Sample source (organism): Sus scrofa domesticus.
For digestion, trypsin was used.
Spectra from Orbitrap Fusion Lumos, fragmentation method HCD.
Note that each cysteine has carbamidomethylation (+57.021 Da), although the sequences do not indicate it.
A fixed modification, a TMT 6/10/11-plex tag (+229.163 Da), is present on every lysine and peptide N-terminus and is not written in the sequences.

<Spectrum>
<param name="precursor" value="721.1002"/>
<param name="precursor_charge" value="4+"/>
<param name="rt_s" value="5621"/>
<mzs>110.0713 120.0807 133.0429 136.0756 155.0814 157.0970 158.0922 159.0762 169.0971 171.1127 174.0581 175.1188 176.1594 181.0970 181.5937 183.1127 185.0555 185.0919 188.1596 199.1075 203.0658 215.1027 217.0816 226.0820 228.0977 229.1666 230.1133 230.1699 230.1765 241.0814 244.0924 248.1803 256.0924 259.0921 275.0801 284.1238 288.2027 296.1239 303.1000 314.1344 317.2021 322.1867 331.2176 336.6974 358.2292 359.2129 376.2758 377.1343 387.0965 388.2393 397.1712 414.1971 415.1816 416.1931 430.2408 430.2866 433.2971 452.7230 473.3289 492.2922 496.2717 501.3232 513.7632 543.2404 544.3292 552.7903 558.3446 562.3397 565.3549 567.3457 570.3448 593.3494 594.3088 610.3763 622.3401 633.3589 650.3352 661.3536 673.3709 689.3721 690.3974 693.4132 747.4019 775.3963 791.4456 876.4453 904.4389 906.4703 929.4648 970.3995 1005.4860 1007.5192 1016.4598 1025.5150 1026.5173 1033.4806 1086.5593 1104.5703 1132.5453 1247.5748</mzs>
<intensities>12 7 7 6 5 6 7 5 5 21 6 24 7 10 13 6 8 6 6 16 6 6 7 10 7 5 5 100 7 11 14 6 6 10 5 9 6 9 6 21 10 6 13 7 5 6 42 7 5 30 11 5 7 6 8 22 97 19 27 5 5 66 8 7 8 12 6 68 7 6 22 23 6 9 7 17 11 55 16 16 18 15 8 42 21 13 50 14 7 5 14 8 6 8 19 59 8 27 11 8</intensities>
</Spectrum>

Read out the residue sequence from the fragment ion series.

The 4+ precursor ion, m/z 721.1002, has neutral mass 2880.372 Da.

y series, C-terminal residue first, counted from water plus a proton (19.018):
y1 376.2758: +357.2580 = K(+229.16)
y2 433.2971: +57.0213 = G
y3 562.3397: +129.0426 = E
y4 690.3974: +128.0577 = Q
y5 791.4456: +101.0482 = T
y6 906.4703: +115.0247 = D
y7 1007.5192: +101.0489 = T
y8 1104.5703: +97.0511 = P
Subtracting the last y ion from MH+: 1776.81 = residues left unassigned

b ladder, read from the N-terminal end, beginning with a proton (1.007):
b1 331.2176: +330.2103 = T with the terminal +229.16
b2 388.2393: +57.0217 = G
b3 501.3232: +113.0839 = L/I
b4 661.3536: +160.0304 = C(+57.02)
b5 775.3963: +114.0427 = N
b6 904.4389: +129.0426 = E
b7 1033.4806: +129.0417 = E
b8 1132.5453: +99.0647 = V
b9 1247.5748: +115.0295 = D

Between the cleavages of b 1247.5748 and y 1104.5703, by the precursor mass: 530.24 = residues left unassigned

These steps get as far as TGLCNEEVD{530.24}PTDTQEGK, leaving the gaps open. L = Leu or Ile.

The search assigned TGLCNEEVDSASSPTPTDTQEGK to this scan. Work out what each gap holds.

The gap of 530.24 is SASSPT, calculated 530.234.
Whole peptide: calculated 2880.370 Da, measured 2880.372.

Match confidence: 0.99
Matched peaks: imm C(cam) = 133.0429, int. SP-CO = 157.0970, int. SA = 159.0762, int. GL = 171.1127, int. PT-H2O = 181.0970, int. DS-H2O = 185.0555, int. SP = 185.0919, int. PT = 199.1075, int. DS = 203.0658, int. VD = 215.1027, int. TD = 217.0816, int. NE-H2O = 226.0820, int. TQ = 230.1133, intact tag = 230.1699, int. EE-H2O = 241.0814, int. NE = 244.0924, int. EE = 259.0921, int. CN = 275.0801, int. PTD-H2O = 296.1239, int. PTD = 314.1344, b1 = 331.2176, y4-H2O²⁺ = 336.6974, y1 = 376.2758, b2 = 388.2393, int. TPTD = 415.1816, y2 = 433.2971, a3 = 473.3289, b3 = 501.3232, int. PTDTQ = 543.2404, y3-H2O = 544.3292, y8²⁺ = 552.7903, y3 = 562.3397, y9-H2O²⁺ = 594.3088, a4 = 633.3589, b4 = 661.3536, y4-NH3 = 673.3709, y4 = 690.3974, a5 = 747.4019, b5 = 775.3963, y5 = 791.4456, a6 = 876.4453, b6 = 904.4389, y6 = 906.4703, a7 = 1005.4860, y7 = 1007.5192, b7-NH3 = 1016.4598, b7 = 1033.4806, y8-H2O = 1086.5593, y8 = 1104.5703, b8 = 1132.5453, b9 = 1247.5748